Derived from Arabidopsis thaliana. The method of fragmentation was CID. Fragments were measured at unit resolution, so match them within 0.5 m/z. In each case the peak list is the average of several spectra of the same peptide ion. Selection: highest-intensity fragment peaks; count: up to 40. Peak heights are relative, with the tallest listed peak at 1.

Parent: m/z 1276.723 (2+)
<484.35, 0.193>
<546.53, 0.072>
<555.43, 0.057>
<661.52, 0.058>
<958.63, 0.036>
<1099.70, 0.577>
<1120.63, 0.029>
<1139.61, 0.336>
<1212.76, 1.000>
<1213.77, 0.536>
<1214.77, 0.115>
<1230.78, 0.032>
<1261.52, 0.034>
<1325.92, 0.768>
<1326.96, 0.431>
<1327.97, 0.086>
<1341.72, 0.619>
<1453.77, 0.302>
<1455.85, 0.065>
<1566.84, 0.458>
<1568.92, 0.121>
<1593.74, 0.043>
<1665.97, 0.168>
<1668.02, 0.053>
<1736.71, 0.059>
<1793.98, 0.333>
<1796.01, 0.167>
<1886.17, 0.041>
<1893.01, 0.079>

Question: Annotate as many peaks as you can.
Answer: 484.35 = y4; 546.53 = b3; 555.43 = y5; 958.63 = a8; 1099.70 = b9; 1212.76 = b10; 1213.77 = b10 13C; 1325.92 = b11; 1326.96 = b11 13C; 1453.77 = y13; 1566.84 = y14; 1665.97 = y15; 1793.98 = y17; 1893.01 = y18

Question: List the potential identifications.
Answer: [iTRAQ8plex]-GALNVGAVLILPEGFELAPPDR
Chance of being right: 0.99
Other possibilities: -

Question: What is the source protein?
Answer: Cytochrome f (petA, P56771), residues 102 to 123.

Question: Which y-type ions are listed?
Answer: y4, y5, y13, y14, y15, y17 and y18.

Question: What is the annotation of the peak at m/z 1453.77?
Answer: The signal at m/z 1453.77 corresponds to y13, namely the last 13 residues (ILPEGFELAPPDR), charge 1+.